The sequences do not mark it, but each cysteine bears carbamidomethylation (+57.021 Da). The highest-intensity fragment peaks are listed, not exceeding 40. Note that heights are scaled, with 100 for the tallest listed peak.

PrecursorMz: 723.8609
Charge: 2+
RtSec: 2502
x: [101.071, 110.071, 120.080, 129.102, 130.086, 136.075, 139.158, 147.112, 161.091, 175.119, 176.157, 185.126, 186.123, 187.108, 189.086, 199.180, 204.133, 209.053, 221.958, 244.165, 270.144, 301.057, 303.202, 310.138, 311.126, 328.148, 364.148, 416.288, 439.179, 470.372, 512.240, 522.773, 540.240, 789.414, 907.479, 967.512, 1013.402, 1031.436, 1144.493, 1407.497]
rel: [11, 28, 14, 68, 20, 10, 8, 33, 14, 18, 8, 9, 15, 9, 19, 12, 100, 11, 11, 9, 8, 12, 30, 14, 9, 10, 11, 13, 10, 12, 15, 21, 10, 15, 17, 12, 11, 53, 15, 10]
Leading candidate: TSVDHGTAFDIVGK
Estimated probability: 99%
Modified residues: none | Mass error: -5.4 ppm | Matched intensity: 64% | Cleavages seen: 7 of 13 | Protein's organism: Nitrospira moscoviensis | Order not shown by the fragments: T1-S2, V3-D4, G6-D10
Peak annotations: {"immonium H": 110.071, "immonium F": 120.080, "y1-H2O": 129.102, "y1-NH3": 130.086, "y1": 147.112, "a2": 161.091, "y2-H2O": 186.123, "y2-NH3": 187.108, "b2": 189.086, "y2": 204.133, "b3-H2O": 270.144, "y3": 303.202, "y4": 416.288, "y10++": 522.773, "b5": 540.240, "y9": 907.479, "b10": 1031.436}

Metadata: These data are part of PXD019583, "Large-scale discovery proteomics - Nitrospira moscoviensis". Source species: Nitrospira moscoviensis. The sample: run type: fraction series; strain: M-1; genome: NZ_CP011801.1; material: cells; medium: NOB mineral salts medium with nitrite; setting: membrane bioreactor, steady state; extract: soluble protein fraction, high pH reversed-phase fractionated; fraction: high pH fraction 4. Enzymatic digestion was performed using trypsin. MS/MS acquired on Q Exactive.